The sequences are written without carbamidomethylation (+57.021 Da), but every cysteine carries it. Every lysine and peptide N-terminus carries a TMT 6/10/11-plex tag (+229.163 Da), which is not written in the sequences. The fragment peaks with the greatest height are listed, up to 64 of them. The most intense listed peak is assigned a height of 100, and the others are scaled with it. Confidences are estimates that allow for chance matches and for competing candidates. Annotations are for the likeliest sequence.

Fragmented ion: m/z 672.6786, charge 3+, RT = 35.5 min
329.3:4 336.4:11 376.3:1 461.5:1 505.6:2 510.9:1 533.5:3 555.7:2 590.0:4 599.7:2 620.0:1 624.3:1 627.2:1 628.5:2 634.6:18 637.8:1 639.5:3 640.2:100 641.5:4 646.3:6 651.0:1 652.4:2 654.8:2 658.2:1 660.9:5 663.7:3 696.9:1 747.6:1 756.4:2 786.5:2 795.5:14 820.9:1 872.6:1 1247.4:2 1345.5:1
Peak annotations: [(634.6, "y(3) +EEK"), (640.2, "y(9)++")]
ID: HQDQNSVACIEEK 0.98
Modifications: only the fixed ones | Cleavages seen: 2 of 12 | Protein match: Bromo adjacent homology domain-containing 1 protein (BAHD1, Q8TBE0) | Protein positions: 695-707 | Species: Homo sapiens

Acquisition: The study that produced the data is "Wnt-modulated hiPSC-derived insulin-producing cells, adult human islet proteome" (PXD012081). Organism(s): Homo sapiens. Recorded for this sample: run type: fraction series; material: hiPSC-derived pancreatic endocrine cells and adult pancreatic islets (mixed in TMT pool); extract: basic pH reversed-phase peptide fraction. Proteins were digested with trypsin. Note that the data were acquired on Orbitrap Fusion with CID fragmentation. Fragment m/z values are accurate only to about 0.5.